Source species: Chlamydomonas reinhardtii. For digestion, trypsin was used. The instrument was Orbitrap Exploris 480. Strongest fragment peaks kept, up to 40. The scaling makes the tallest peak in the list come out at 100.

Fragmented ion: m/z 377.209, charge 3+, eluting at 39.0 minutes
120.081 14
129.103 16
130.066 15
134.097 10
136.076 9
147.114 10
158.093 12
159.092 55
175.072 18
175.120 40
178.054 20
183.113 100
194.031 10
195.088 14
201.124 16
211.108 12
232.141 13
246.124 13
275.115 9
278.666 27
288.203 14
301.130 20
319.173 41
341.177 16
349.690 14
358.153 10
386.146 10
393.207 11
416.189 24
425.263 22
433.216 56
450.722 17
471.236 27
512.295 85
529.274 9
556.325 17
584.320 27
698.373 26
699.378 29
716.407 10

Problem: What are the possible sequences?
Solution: LYHGLLNSGR
Posterior probability: 0.99
Also possible: none close

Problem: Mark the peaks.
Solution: y1 175.120, y2 232.141, y3 319.173, y4 433.216, y7 716.407, b4 471.236, b5 584.320, y1-17 158.093, y4-17 416.189, y5-17 529.274, y7-17 699.378, a5 556.325, internal-YHG 358.153, imm. Y 136.076

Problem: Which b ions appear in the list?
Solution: b4 and b5.

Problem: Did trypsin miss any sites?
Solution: The peptide contains none.

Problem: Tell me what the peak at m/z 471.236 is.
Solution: The signal at m/z 471.236 corresponds to b4, namely the first 4 residues (LYHG), charge 1+.